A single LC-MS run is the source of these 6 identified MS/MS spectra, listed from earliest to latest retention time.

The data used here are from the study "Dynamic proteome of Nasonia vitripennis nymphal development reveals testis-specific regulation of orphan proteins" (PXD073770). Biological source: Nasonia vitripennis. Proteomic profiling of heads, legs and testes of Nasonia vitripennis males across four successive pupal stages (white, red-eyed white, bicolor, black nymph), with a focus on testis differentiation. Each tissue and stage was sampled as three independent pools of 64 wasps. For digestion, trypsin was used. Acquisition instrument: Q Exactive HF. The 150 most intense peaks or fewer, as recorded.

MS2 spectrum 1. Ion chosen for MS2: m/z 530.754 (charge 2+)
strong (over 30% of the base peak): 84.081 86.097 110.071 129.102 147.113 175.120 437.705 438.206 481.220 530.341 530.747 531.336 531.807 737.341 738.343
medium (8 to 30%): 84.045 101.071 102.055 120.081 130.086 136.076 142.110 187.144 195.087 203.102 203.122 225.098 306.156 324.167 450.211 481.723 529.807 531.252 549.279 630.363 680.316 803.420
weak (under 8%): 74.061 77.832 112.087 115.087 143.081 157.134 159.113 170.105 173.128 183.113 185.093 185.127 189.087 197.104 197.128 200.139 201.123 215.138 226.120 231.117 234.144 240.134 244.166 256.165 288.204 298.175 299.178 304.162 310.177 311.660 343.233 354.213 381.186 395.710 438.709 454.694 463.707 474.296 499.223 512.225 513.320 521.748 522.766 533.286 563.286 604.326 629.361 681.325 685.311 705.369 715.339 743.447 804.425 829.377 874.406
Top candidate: VSHGMVGMSR
Confidence: very strong
Alternatives: none
Interpreted peaks: 437.705 [y8 2+] | 737.341 [y7] | 110.071 [imm(H)] | 438.206 [y8 2+ isotope] | 481.220 [y9 2+] | 175.120 [y1] | 738.343 [y7 isotope] | 450.211 [y4] | 549.279 [y5] | 306.156 [b6 2+] | 481.723 [y9 2+ isotope] | 680.316 [y6] | 324.167 [b3] | 159.113 [a2] | 874.406 [y8] | 681.325 [y6 isotope] | 512.225 [b5] | 521.748 [parent-H2O 2+] | 381.186 [b4] | 438.709 [y8 2+ 2nd isotope] | 112.087 [imm(R-NH3)]

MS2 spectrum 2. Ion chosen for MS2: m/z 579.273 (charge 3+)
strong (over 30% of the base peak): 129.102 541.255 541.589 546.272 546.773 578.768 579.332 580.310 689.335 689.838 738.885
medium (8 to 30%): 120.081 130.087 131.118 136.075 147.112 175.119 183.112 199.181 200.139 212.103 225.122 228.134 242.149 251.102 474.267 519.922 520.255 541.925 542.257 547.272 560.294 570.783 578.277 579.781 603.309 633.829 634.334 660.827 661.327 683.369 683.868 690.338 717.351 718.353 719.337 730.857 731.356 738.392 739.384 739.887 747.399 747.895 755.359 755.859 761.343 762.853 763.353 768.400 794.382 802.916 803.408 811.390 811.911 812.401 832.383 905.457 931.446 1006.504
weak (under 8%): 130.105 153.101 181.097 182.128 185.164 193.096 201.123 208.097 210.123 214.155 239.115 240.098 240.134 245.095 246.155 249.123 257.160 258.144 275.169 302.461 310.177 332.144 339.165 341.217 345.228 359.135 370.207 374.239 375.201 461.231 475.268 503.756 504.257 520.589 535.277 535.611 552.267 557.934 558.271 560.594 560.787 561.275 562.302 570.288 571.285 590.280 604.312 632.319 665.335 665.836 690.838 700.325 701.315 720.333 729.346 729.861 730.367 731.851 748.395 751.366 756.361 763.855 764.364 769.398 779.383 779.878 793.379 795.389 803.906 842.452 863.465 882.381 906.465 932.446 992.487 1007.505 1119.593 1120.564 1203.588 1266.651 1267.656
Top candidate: GGPM[Oxidation]GGFNQRPAPYDR
Confidence: strong
Alternatives: none
Interpreted peaks: 689.335 [y12 2+] | 689.838 [y12 2+ isotope] | 541.255 [y14 3+] | 541.589 [y14 3+ isotope] | 175.119 [y1] | 136.075 [imm(Y)] | 718.353 [y6] | 541.925 [y14 3+ 2nd isotope] | 690.338 [y12 2+ 2nd isotope] | 762.853 [y13 2+] | 730.857 [y13-CH4SO 2+] | 731.356 [y13-CH4SO 2+ isotope] | 763.353 [y13 2+ isotope] | 120.081 [imm(F)] | 660.827 [y11 2+] | 212.103 [b3] | 661.327 [y11 2+ isotope] | 811.390 [y14 2+] | 542.257 [y14 3+ 3rd isotope] | 763.855 [y13 2+ 2nd isotope] | 690.838 [y12 2+ 3rd isotope] | 557.934 [parent-CH4SO 3+] | 558.271 [parent-CH4SO 3+ isotope] | 632.319 [y10 2+] | 359.135 [b4] | 779.383 [y14-CH4SO 2+] | 779.878 [y14-CH4SO 2+ isotope]
Probable co-eluting peptide: LQQVFLTHHEQVQK/3 at m/z 578.98, with 147.112 [y1] | 242.149 [b2] | 275.169 [y2] | 370.207 [b3] | 374.239 [y3] | 768.400 [y6] | 905.457 [y7] | 1006.504 [y8] | 1119.593 [y9] | 1266.651 [y10]

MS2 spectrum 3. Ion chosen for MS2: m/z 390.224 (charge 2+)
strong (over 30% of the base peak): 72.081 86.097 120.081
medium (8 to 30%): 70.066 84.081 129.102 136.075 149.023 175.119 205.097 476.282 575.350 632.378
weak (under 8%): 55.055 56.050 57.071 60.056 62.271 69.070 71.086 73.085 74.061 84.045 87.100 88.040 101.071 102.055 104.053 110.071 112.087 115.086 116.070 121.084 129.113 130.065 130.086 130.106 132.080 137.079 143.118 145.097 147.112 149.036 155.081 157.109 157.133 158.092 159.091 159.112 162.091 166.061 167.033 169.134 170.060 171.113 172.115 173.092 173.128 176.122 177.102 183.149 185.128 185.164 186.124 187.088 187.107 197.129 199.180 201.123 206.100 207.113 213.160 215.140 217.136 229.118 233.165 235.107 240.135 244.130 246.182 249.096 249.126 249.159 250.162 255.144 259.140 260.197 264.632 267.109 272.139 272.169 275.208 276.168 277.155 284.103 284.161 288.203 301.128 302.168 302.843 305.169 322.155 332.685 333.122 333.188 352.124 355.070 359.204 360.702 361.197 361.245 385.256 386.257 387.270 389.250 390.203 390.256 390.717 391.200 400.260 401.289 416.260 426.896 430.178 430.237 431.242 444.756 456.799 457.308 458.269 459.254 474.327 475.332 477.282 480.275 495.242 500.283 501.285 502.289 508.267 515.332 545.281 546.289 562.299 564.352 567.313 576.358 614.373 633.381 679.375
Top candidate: FGVSLTR
Confidence: very strong
Alternatives: none
Interpreted peaks: 120.081 [imm(F)] | 86.097 [imm(L/I)] | 72.081 [imm(V)] | 476.282 [y4] | 205.097 [b2] | 175.119 [y1] | 632.378 [y6] | 575.350 [y5] | 121.084 [imm(F) isotope] | 177.102 [a2] | 477.282 [y4 isotope] | 259.140 [y2-NH3] | 633.381 [y6 isotope] | 276.168 [y2] | 87.100 [imm(L/I) isotope] | 74.061 [imm(T)] | 159.112 [int. VS-CO] | 187.107 [int. VS] | 173.128 [int. SL-CO] | 576.358 [y5 isotope] | 112.087 [imm(R-NH3)] | 206.100 [b2 isotope] | 201.123 [int. SL] | 215.140 [int. LT] | 176.122 [y1 isotope] | 73.085 [imm(V) isotope] | 244.130 [int. GVS] | 158.092 [y1-NH3] | 458.269 [y4-H2O] | 197.129 [int. LT-H2O] | 129.113 [imm(R)] | 459.254 [y4-NH3] | 187.088 [b2-H2O] | 157.109 [y1-H2O]

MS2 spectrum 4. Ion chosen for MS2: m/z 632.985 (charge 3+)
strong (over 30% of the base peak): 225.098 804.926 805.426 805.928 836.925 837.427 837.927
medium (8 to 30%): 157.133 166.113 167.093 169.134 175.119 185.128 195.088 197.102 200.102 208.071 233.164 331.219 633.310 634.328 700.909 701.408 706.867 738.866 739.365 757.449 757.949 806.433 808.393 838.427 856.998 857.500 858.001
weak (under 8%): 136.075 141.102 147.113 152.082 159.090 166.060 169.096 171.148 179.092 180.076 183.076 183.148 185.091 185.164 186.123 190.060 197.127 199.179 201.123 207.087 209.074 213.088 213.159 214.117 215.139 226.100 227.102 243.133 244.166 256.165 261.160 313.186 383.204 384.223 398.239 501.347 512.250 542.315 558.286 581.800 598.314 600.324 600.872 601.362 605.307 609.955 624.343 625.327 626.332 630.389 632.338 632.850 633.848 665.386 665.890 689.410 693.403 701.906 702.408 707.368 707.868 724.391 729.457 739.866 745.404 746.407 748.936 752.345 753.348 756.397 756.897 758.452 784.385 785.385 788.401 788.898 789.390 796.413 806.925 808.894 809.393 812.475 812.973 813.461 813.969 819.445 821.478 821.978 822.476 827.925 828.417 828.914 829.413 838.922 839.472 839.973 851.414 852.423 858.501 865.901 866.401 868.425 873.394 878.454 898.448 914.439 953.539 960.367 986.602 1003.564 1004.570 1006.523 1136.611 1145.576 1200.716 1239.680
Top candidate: SHPVWEIVM[Oxidation]NELDRR
Confidence: strong
Alternatives: none
Interpreted peaks: 225.098 [b2] | 804.926 [y13-CH4SO 2+] | 805.426 [y13-CH4SO 2+ isotope] | 836.925 [y13 2+] | 837.427 [y13 2+ isotope] | 837.927 [y13 2+ 2nd isotope] | 805.928 [y13-CH4SO 2+ 2nd isotope] | 197.102 [a2] | 331.219 [y2] | 838.427 [y13 2+ 3rd isotope] | 806.433 [y13-CH4SO 2+ 3rd isotope] | 175.119 [y1] | 738.866 [y11 2+] | 739.365 [y11 2+ isotope] | 166.113 [y2 2+] | 706.867 [y11-CH4SO 2+] | 226.100 [b2 isotope] | 785.385 [y6-NH3] | 828.417 [y13-NH3 2+] | 707.368 [y11-CH4SO 2+ isotope] | 512.250 [int. PVWE] | 827.925 [y13-H2O 2+] | 207.087 [b2-H2O] | 756.397 [y12-CH4SO 2+] | 159.090 [imm(W)] | 828.914 [y13-NH3 2+ isotope] | 739.866 [y11 2+ 2nd isotope] | 756.897 [y12-CH4SO 2+ isotope] | 829.413 [y13-NH3 2+ 2nd isotope] | 558.286 [y13 3+] | 707.868 [y11-CH4SO 2+ 2nd isotope] | 788.401 [y12 2+] | 383.204 [int. PVW] | 1145.576 [b10-CH4SO]

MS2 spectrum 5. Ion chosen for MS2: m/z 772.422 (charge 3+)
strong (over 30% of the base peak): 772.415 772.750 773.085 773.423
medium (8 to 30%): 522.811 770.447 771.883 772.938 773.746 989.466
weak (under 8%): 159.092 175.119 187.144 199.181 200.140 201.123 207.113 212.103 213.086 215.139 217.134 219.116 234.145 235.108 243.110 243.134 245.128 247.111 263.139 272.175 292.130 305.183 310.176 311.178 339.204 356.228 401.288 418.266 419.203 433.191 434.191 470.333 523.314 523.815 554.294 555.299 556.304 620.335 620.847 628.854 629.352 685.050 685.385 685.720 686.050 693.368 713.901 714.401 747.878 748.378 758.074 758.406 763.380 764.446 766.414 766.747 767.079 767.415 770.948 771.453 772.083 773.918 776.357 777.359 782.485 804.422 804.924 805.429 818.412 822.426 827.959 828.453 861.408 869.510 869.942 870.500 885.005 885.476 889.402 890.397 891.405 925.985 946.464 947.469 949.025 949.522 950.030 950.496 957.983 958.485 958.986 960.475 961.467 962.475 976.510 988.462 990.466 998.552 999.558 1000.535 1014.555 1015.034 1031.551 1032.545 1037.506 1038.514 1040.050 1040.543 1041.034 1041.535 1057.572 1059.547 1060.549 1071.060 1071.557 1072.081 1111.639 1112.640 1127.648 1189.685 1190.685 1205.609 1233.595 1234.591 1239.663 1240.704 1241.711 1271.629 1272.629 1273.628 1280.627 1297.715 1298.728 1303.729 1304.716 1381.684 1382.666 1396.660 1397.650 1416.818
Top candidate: FDREIDIGIPDSTGRLEILR
Confidence: strong
Alternatives: none
Interpreted peaks: 772.750 [parent 3+ isotope] | 772.415 [parent 3+] | 773.085 [parent 3+ 2nd isotope] | 773.423 [parent 3+ 3rd isotope] | 522.811 [y9 2+] | 770.447 [y14 2+] | 776.357 [b6] | 770.948 [y14 2+ isotope] | 523.314 [y9 2+ isotope] | 685.385 [y18 3+ isotope] | 685.050 [y18 3+] | 1271.629 [b11] | 175.119 [y1] | 1272.629 [b11 isotope] | 946.464 [b8] | 1059.547 [b9] | 685.720 [y18 3+ 2nd isotope] | 771.453 [y14 2+ 2nd isotope] | 777.359 [b6 isotope] | 1239.663 [y11-NH3] | 947.469 [b8 isotope] | 1071.557 [b19 2+ isotope] | 766.747 [parent-H2O 3+ isotope] | 766.414 [parent-H2O 3+] | 713.901 [y13 2+] | 949.522 [y17 2+ isotope] | 628.854 [y11 2+] | 782.485 [y6-NH3] | 1071.060 [b19 2+] | 523.815 [y9 2+ 2nd isotope] | 620.335 [y11-NH3 2+] | 767.415 [parent-H2O 3+ 3rd isotope] | 958.485 [b17 2+ isotope] | 1031.551 [a9] | 235.108 [a2] | 767.079 [parent-H2O 3+ 2nd isotope] | 957.983 [b17 2+] | 1060.549 [b9 isotope] | 827.959 [y15 2+] | 401.288 [y3] | 714.401 [y13 2+ isotope] | 958.986 [b17 2+ 2nd isotope] | 419.203 [b3] | 1273.628 [b11 2nd isotope] | 686.050 [y18 3+ 3rd isotope] | 629.352 [y11 2+ isotope] | 950.030 [y17 2+ 2nd isotope] | 949.025 [y17 2+]
Probable co-eluting peptide: KLNPETALFIIASK/2 at m/z 772.96, with 234.145 [y2] | 305.183 [y3] | 356.228 [b3] | 418.266 [y4] | 1127.648 [b10] | 1189.685 [y11] | 1303.729 [y12] | 1416.818 [y13]

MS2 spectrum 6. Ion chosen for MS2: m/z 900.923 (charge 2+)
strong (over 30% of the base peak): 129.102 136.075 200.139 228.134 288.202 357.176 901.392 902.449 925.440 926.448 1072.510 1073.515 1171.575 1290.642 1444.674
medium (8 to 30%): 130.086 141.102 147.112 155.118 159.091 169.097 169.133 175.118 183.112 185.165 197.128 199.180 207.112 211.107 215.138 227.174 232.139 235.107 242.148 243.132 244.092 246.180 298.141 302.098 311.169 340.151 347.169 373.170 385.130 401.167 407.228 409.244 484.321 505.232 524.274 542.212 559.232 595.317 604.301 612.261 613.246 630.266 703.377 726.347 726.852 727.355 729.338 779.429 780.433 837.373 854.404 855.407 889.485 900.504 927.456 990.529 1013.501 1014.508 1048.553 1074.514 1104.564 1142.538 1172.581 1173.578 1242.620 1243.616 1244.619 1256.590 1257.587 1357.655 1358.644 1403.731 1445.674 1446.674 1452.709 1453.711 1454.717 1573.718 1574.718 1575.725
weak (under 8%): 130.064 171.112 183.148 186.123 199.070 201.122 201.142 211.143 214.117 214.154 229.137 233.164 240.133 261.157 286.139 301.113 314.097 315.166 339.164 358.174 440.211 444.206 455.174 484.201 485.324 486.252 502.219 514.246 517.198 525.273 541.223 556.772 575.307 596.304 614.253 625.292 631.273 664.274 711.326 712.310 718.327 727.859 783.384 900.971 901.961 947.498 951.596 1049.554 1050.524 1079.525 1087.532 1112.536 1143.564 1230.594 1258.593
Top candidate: NLESDAVFAQMADYVK
Confidence: very strong
Alternatives: none
Interpreted peaks: 200.139 [a2] | 1072.510 [y9] | 228.134 [b2] | 1073.515 [y9 isotope] | 925.440 [y8] | 1444.674 [y13] | 357.176 [b3] | 1171.575 [y10] | 926.448 [y8 isotope] | 136.075 [imm(Y)] | 129.102 [y1-H2O] | 147.112 [y1] | 1445.674 [y13 isotope] | 1573.718 [y14] | 1172.581 [y10 isotope] | 726.347 [y6] | 211.107 [b2-NH3] | 1242.620 [y11] | 854.404 [y7] | 630.266 [b6] | 1574.718 [y14 isotope] | 524.274 [y4] | 613.246 [b6-NH3] | 1357.655 [y12] | 409.244 [y3] | 1074.514 [y9 2nd isotope] | 215.138 [int. LE-CO] | 1243.616 [y11 isotope] | 1446.674 [y13 2nd isotope] | 927.456 [y8 2nd isotope] | 130.086 [y1-NH3] | 243.132 [int. LE] | 246.180 [y2] | 837.373 [y7-NH3] | 559.232 [b5] | 729.338 [b7] | 855.407 [y7 isotope] | 612.261 [b6-H2O] | 340.151 [b3-NH3] | 1173.578 [y10 2nd isotope] | 1575.725 [y14 2nd isotope] | 347.169 [int. FAQ] | 373.170 [int. SDAV] | 542.212 [b5-NH3] | 1244.619 [y11 2nd isotope] | 201.142 [a2 isotope] | 541.223 [b5-H2O] | 712.310 [b7-NH3] | 711.326 [b7-H2O] | 229.137 [b2 isotope] | 444.206 [b4] | 339.164 [b3-H2O] | 525.273 [y4 isotope] | 614.253 [b6-NH3 isotope] | 286.139 [int. DAV] | 631.273 [b6 isotope] | 171.112 [int. AV]